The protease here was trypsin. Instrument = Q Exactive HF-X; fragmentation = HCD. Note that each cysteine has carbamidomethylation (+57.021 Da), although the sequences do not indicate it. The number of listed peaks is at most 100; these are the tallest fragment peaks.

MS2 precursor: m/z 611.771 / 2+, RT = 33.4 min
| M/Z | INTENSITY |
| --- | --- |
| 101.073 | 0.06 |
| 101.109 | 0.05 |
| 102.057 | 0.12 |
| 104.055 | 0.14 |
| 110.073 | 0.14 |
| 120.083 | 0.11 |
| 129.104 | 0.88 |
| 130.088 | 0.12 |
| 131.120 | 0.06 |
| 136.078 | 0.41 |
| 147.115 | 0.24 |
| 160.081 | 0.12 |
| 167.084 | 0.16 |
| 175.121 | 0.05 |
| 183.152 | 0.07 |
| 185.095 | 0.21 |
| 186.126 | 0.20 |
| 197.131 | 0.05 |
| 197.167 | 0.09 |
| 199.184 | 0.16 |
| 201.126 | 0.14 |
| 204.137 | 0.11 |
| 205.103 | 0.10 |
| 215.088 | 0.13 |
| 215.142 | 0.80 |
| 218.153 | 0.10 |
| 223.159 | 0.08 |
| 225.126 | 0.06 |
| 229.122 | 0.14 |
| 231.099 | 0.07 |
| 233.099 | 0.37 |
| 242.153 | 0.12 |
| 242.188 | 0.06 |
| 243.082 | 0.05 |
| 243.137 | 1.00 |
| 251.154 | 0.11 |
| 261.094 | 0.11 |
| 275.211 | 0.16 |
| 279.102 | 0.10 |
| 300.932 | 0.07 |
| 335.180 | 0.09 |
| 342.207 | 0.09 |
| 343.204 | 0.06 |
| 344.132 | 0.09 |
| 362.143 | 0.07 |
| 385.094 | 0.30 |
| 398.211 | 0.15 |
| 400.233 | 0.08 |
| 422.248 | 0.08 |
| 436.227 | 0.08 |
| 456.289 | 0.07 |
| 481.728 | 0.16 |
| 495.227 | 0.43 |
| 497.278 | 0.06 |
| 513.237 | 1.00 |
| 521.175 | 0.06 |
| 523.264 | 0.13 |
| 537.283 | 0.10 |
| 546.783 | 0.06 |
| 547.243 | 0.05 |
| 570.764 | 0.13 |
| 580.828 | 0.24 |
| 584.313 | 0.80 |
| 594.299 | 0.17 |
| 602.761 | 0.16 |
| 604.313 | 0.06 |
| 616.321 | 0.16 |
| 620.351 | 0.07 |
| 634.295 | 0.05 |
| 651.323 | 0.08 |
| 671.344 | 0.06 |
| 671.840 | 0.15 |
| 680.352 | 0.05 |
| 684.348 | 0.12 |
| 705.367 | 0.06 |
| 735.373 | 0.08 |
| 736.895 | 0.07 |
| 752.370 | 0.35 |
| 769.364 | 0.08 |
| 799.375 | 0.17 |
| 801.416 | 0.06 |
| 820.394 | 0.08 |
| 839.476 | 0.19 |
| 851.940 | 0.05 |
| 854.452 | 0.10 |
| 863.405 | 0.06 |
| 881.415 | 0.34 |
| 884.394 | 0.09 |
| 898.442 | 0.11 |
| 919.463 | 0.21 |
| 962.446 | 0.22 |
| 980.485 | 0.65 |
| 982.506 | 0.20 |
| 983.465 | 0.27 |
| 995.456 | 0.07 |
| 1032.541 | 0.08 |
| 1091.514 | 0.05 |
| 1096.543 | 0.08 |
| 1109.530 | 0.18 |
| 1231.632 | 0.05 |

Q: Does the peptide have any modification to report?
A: Yes. Modification(s): oxidation on M6.

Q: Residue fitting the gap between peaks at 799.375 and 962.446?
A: The separation is 163.071, consistent with tyrosine (Y) at residue mass 163.063.

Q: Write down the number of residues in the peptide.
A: It has 9 residues.

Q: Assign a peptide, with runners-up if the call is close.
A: EMYDFM(ox)DKK
Reliability: very strong

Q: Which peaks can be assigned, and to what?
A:
mz,ion
129.10,y1-H2O
136.08,immonium Y
233.10,a2
147.12,y1
962.45,y7
799.38,y6
275.21,y2
481.73,y7²⁺
602.76,prec-H2O²⁺
104.06,immonium M
684.35,y5
102.06,a1
130.09,y1-NH3
261.09,b2
898.44,y7-CH4SO
120.08,immonium F
537.28,y4
735.37,y6-CH4SO
620.35,y5-CH4SO
521.18,b4-H2O
101.11,immonium K
547.24,y8²⁺
243.08,b2-H2O
Probably co-isolated: IEVETQSTMGK/2 at m/z 611.81, with y2 204.14, b2 243.14, y3 335.18, b3 342.21, y4 436.23, y5 523.26, y6 651.32, y7 752.37, y8 881.42, y9 980.49, y10 1109.53